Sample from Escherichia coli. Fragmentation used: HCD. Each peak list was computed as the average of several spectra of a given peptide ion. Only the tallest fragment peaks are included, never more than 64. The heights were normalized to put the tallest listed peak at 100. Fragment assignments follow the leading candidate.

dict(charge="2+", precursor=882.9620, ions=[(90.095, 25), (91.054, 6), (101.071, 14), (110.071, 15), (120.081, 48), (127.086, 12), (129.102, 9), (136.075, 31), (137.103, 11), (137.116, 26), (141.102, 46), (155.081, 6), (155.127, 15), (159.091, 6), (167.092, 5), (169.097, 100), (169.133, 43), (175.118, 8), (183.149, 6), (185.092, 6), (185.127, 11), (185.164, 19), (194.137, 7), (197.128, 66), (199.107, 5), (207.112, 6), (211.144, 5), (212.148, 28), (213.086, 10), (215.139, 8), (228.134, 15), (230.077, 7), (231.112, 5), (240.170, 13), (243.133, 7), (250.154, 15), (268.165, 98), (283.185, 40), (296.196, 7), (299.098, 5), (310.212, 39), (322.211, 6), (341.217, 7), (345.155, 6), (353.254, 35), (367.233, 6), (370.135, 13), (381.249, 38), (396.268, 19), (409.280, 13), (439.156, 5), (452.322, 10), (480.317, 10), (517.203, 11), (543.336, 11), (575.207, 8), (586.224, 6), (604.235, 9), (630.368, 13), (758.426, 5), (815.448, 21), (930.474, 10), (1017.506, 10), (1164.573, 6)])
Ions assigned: 169.097 b2, 268.165 b3, 381.249 b4, 480.317 b5, 250.154 b3-18, 141.102 a2, 240.170 a3, 353.254 a4, 452.322 a5, 230.077 int N(deam)GG, 310.212 int PVI, 341.217 int IVQ, 409.280 int PVIV, 101.071 immonium Q, 120.081 immonium F
Peptide: APVIVQFSN(deam)GGASFIAGK(deam)
Estimated confidence: 50%
Also possible: APVIVQ(deam)FSNGGASFIAGK(deam) (confidence 5%)
Same sequence; the site is what is uncertain.